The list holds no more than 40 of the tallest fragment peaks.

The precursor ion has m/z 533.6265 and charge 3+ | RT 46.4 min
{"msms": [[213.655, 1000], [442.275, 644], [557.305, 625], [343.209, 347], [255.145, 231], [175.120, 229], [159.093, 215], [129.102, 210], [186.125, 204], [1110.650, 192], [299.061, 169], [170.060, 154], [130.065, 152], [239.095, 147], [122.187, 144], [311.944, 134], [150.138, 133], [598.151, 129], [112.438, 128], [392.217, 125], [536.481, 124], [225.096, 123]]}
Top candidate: GKWSLASVNVDVAPR (0.90)
Modified residues: none
Monoisotopic mass: 1597.8576 Da
Precursor error: +0.0 ppm
Bond coverage: 5 of 14
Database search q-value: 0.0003
Source protein: Uncharacterized protein Rv1324 (Rv1324, P9WG61)
Protein positions: 94-108
Species: Mycobacterium tuberculosis
Precursor neutral mass: 1597.858 Da
Assigned peaks:
- immonium W, 159.093
- y1, 175.120
- b2, 186.125
- y2-17, 255.145
- y3, 343.209
- y4, 442.275
- y5, 557.305

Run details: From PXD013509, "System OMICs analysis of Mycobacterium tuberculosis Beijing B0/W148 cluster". The biological source of the sample is Mycobacterium tuberculosis. The sample: material: cells; medium: Middlebrook 7H9 with OADC; extract: whole-cell lysate, in-gel trypsin digest. The digest was prepared with trypsin. Instrument used: Q Exactive.